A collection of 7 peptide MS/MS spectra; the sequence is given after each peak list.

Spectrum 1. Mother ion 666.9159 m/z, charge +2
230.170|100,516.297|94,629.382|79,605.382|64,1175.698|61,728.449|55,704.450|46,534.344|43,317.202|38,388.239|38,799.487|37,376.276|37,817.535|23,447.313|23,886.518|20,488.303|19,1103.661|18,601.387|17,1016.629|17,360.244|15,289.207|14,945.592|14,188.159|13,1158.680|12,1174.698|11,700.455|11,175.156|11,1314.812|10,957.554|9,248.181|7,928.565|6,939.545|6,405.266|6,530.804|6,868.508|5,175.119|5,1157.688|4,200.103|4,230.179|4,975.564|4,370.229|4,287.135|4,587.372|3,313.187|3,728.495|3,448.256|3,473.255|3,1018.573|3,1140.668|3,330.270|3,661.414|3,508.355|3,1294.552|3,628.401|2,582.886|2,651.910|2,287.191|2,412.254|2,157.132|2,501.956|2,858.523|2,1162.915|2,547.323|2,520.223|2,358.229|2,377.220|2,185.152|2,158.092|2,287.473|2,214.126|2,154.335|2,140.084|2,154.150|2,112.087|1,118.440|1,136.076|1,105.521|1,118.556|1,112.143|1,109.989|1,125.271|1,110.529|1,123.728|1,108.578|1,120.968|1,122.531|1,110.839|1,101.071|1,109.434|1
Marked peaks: Imm-Q 101.071, AQ internal 200.103, tag ion 230.170, a1 289.207, AQL internal 313.187, b1 317.202, a2 360.244, b2-H2O 370.229, y1 376.276, b2 388.239, AQLV internal 412.254, y2 447.313, a3 488.303, b3 516.297, y3 534.344, y4-H2O 587.372, a4 601.387, y4 605.382, b4 629.382, a5 700.455, y5 704.450, b5 728.449, b6 799.487, y6 817.535, a7 858.523, b7-H2O 868.508, b7 886.518, y7-NH3 928.565, b8-H2O 939.545, y7 945.592, b8 957.554, y8 1016.629
Sequence: (tmt)-SAQLVASAK(tmt) (confidence 0.99)
Chemical formula: C53[13C]8H107N13[15N]2O17
Mass error: -0.4 ppm
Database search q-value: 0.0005
Protein's organism: Mus musculus
Stretches of unproven order: none

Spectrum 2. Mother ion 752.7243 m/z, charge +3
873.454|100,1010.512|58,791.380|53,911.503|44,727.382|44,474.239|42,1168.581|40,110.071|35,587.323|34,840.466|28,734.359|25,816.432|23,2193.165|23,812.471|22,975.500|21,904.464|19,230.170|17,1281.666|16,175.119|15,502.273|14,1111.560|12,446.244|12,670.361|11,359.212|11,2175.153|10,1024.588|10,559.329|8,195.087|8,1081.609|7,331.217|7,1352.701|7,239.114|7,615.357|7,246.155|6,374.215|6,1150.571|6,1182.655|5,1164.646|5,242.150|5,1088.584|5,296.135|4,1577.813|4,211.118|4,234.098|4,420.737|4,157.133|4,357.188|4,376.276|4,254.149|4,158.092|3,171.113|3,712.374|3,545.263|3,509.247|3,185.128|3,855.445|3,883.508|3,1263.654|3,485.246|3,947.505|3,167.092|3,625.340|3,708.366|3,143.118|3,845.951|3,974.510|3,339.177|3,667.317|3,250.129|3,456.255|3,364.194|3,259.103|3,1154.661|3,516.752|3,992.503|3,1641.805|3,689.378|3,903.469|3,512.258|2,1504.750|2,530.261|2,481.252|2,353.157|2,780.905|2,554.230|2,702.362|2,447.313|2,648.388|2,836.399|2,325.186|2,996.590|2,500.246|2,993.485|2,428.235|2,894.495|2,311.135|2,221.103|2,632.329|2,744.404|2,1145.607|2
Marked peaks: Imm-H 110.071, GL-CO internal 143.118, LA-CO internal 157.133, y1-NH3 158.092, HG-CO internal 167.092, GL internal 171.113, y1 175.119, LA internal 185.128, HG internal 195.087, TH-CO internal 211.118, TH-H2O internal 221.103, tag ion 230.170, TH internal 239.114, IQ internal 242.150, y2 246.155, GSN internal 259.103, GTH internal 296.135, a1 331.217, GTHG internal 353.157, y3-NH3 357.188, b1 359.212, y3 374.215, a2 446.244, b2 474.239, y4-NH3 485.246, y4 502.273, a3 559.329, b3 587.323, y5 615.357, y12-H2O²⁺ 632.329, b4-CH4SO 670.361, y6-NH3 712.374, b5-CH4SO 727.382, b4 734.359, b5 791.380, y7 816.432, b6-CH4SO 840.466, y8-H2O 855.445, y8 873.454, b6 904.464, b7-CH4SO 911.503, a7 947.505, b7 975.500, y9-H2O 992.503, y9-NH3 993.485, y9 1010.512, b8-CH4SO 1024.588, b9-CH4SO 1081.609, b8 1088.584, y10 1111.560, b9 1145.607, y11-H2O 1150.571, y11 1168.581, b10-CH4SO 1182.655, y12-H2O 1263.654, y12 1281.666, y13 1352.701, b14-CH4SO 1577.813, b14 1641.805
Sequence: (tmt)-EDLM(ox)GLAIGTHGSNIQQAR (confidence 0.99)
Chemical formula: C91[13C]4H159N28[15N]O32S
Mass error: -0.9 ppm
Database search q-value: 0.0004
Protein's organism: Mus musculus
Stretches of unproven order: S13-N14

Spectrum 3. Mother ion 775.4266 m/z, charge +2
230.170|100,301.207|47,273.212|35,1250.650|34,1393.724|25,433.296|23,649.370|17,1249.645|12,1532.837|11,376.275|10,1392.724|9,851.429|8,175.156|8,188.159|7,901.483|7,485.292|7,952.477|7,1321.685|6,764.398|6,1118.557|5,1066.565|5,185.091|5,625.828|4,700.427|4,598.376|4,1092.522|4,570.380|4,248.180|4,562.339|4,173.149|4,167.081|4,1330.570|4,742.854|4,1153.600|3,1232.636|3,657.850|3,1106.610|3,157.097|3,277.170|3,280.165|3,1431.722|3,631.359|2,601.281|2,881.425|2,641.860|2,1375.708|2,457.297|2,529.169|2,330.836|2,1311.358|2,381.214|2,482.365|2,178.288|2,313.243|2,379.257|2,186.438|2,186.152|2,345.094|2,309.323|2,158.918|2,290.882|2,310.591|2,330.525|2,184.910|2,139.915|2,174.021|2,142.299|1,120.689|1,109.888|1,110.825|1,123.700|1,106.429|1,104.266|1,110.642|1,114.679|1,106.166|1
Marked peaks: tag ion 230.170, a1 273.212, b1 301.207, y1 376.275, y2 433.296, a3 457.297, b3 485.292, y3 562.339, a4 570.380, b4 598.376, PSLTSD internal 601.281, y4-H2O 631.359, y4 649.370, y5 764.398, y6 851.429, b7 901.483, y7 952.477, y10 1249.645
Sequence: (tmt)-APSLTSDSEGK(tmt) (confidence 0.99)
Chemical formula: C60[13C]8H114N14[15N]2O24
Mass error: -0.9 ppm
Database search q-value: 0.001
Protein's organism: Mus musculus
Stretches of unproven order: P2-S3

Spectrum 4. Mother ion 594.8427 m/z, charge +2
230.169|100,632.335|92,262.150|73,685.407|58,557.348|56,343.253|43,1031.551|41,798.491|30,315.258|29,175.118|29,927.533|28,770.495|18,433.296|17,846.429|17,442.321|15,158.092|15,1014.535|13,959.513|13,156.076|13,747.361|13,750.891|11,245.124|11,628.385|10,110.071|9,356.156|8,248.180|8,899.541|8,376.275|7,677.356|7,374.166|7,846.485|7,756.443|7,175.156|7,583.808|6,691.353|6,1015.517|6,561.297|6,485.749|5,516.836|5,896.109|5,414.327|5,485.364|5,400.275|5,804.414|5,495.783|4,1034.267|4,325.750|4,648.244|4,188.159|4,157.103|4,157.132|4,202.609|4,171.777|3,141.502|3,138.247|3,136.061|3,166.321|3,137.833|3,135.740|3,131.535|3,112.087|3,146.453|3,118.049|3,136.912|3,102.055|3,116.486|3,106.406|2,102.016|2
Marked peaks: Imm-E 102.055, Imm-R-NH3 112.087, y1-NH3 158.092, y1 175.118, tag ion 230.169, y2-NH3 245.124, y2 262.150, a1 315.258, b1 343.253, y3-NH3 374.166, a2 414.327, b2 442.321, b3 557.348, y5 561.297, b4 628.385, y6 632.335, b5 685.407, y7 747.361, a6 770.495, b6 798.491, y8 846.429, a7 899.541, b7 927.533
Sequence: (tmt)-LVDAGIESR (confidence 0.99)
Chemical formula: C48[13C]4H90N13[15N]O17
Mass error: -0.4 ppm
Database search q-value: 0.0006
Protein's organism: Mus musculus
Stretches of unproven order: none

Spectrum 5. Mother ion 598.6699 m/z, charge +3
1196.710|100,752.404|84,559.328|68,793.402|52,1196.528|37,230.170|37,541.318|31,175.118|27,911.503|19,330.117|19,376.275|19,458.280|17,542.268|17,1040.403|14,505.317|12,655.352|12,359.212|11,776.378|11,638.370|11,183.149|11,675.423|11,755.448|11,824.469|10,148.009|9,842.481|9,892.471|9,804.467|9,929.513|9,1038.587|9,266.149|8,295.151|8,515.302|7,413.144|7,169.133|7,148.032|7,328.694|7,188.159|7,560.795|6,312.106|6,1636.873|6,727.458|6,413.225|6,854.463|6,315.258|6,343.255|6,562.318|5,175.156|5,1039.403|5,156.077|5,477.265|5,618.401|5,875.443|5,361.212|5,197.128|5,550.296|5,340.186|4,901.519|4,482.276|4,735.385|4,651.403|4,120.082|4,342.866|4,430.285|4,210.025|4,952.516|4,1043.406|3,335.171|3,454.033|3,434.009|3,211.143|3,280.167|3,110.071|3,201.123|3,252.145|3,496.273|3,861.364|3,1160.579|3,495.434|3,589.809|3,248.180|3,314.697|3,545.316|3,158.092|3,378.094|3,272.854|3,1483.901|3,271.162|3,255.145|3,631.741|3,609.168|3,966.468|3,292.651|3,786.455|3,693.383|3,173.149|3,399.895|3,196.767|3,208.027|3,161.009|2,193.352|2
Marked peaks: Imm-H 110.071, y1-NH3 158.092, y1 175.118, tag ion 230.170, y2-NH3 295.151, PIE internal 340.186, b1 359.212, y3 413.225, a2 430.285, b2 458.280, b3-H2O 541.318, y4 542.268, b3 559.328, b4-H2O 638.370, y5 655.352, a5 727.458, y6 752.404, b5 755.448, b6-H2O 824.469, b6 842.481, a7 901.519, b7-H2O 911.503, b7 929.513, y8 952.516
Sequence: (tmt)-EVTPVSSIPIETHR (confidence 0.99)
Chemical formula: C76[13C]4H133N20[15N]O25
Mass error: -0.4 ppm
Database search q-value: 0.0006
Stretches of unproven order: P4-V5, T12-H13

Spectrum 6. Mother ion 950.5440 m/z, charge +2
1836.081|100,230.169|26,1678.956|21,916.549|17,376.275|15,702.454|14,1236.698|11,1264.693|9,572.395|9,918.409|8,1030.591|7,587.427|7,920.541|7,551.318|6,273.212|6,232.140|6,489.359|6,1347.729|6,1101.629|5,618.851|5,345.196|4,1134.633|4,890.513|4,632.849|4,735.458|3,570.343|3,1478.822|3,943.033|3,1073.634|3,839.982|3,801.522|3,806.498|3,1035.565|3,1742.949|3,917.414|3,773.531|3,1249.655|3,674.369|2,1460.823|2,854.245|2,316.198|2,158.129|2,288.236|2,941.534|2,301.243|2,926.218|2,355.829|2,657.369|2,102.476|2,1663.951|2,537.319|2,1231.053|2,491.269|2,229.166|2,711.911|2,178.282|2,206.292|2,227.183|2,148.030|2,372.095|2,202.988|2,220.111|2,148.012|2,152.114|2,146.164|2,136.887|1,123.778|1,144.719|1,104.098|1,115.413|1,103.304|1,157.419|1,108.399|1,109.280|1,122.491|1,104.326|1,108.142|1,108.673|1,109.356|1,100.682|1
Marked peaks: tag ion 230.169, y1 376.275, y2 489.359, b6²⁺ 551.318, y3-CH4SO 572.395, b1 587.427, b7²⁺ 632.849, b2 702.454, y4-CH4SO 735.458, a3 773.531, b3 801.522, y5-CH4SO 806.498, b4 916.549, y6-CH4SO 920.541, precursor-H2O²⁺ 941.534, b5 1030.591, y7-CH4SO 1035.565, a6 1073.634, b6 1101.629, y8-CH4SO 1134.633, a7 1236.698, y9-CH4SO 1249.655, b7 1264.693, b8-CH4SO 1347.729
Sequence: (tmt)-K(tmt)DVDNAYM(ox)IK(tmt) (confidence 0.99)
Chemical formula: C76[13C]12H145N16[15N]3O24S
Mass error: -0.5 ppm
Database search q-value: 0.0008
Protein's organism: Homo sapiens
Stretches of unproven order: none

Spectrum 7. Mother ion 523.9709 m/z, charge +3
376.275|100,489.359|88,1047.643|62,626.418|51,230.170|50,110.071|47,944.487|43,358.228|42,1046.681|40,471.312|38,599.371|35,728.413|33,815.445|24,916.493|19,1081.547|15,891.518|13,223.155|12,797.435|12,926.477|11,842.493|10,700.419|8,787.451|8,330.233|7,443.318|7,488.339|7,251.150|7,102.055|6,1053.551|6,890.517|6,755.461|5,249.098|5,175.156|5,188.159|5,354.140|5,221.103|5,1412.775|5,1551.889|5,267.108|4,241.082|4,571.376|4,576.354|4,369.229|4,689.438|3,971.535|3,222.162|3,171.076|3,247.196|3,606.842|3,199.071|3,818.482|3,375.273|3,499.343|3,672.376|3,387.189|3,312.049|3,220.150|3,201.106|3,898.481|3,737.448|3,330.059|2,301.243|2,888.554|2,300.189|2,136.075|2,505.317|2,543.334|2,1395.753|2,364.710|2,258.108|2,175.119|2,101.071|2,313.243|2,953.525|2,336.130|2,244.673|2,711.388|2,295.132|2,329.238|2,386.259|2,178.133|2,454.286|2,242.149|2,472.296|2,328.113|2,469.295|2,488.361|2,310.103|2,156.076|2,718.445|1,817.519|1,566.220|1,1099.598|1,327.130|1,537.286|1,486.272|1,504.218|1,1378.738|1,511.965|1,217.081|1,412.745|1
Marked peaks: Imm-Q 101.071, Imm-E 102.055, Imm-H 110.071, ES-H2O internal 199.071, ES internal 217.081, HI-CO internal 223.155, tag ion 230.170, IQ internal 242.149, EH-H2O internal 249.098, HI internal 251.150, QE internal 258.108, EH internal 267.108, a1 330.233, SEH-H2O internal 336.130, SEH internal 354.140, b1 358.228, y4-H2O²⁺ 369.229, y1 376.275, y5-H2O²⁺ 412.745, a2 443.318, b2-NH3 454.286, b2 471.312, y6²⁺ 486.272, y2 489.359, a3 571.376, b3 599.371, y8²⁺ 606.842, y3 626.418, a4 700.419, b4-NH3 711.388, b4 728.413, y4-H2O 737.448, y4 755.461, a5 787.451, b5-H2O 797.435, b5 815.445, y5 842.493, a6 916.493, b6-H2O 926.477, b6 944.487, y6-H2O 953.525, y6 971.535, a7 1053.551, b7 1081.547, y7 1099.598
Sequence: (tmt)-QIQESEHIK(tmt) (confidence 0.99)
Chemical formula: C63[13C]8H118N16[15N]2O21
Mass error: -1.2 ppm
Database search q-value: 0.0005
Protein's organism: Mus musculus
Stretches of unproven order: none

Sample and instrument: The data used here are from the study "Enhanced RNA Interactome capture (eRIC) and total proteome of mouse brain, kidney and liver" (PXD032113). The sample was sourced from Mus musculus. The protein sample was treated with trypsin for digestion. The spectra were recorded on Orbitrap Fusion Lumos.